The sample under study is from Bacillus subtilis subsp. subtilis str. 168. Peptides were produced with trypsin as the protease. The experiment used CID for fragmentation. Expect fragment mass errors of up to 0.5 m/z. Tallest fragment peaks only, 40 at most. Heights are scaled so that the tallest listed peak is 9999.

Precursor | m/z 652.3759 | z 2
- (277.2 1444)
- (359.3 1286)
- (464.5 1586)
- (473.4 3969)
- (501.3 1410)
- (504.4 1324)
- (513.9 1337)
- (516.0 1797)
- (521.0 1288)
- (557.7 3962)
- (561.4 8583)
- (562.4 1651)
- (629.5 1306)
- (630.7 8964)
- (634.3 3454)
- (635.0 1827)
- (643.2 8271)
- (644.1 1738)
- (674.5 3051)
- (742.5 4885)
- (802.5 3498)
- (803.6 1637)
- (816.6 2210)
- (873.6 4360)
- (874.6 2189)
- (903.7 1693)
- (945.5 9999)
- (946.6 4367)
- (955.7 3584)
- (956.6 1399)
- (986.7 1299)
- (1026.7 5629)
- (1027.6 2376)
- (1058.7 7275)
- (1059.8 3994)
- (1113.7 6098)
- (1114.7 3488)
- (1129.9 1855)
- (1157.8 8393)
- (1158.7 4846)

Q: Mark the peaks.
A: 903.7: y(8), 1059.8: y(9) +R, 945.5: b(8), 473.4: b(8)^2+, 1058.7: b(9) +I, 1157.8: b(10) +V, 359.3: y(3) or y(6)^2+, 816.6: y(7) or b(7), 643.2: precursor-18^2+, 946.6: b(8) isotope, 1158.7: b(10) isotope

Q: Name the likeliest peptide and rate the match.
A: IMRSVTQEIVK (very high, 98%)